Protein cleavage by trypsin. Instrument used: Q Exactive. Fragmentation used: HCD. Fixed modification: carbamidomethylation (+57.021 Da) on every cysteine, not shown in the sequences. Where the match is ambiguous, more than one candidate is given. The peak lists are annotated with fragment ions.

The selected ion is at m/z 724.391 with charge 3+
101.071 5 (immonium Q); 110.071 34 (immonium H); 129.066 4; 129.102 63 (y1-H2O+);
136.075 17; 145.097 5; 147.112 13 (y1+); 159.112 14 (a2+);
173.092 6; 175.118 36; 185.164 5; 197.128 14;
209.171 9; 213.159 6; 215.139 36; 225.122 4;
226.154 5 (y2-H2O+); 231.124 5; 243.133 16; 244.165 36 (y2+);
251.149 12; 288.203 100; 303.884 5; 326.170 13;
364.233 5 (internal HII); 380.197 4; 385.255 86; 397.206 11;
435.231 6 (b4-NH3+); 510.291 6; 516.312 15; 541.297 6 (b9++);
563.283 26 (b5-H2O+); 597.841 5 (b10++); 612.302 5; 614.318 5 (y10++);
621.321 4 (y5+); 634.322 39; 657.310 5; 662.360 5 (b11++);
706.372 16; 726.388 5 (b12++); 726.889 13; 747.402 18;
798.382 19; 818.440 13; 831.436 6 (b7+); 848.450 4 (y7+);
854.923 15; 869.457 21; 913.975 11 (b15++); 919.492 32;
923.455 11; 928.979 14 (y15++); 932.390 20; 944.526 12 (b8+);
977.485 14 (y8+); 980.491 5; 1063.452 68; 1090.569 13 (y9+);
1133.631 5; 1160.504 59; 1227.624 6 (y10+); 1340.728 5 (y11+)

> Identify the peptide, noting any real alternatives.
{"SVKHEHIIHLEQVFETPK": "99%"}

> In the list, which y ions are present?
y1, y2, y5, y7, y8, y9, y10, y11 and y15.

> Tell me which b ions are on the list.
b7, b8, b9, b10, b11, b12 and b15.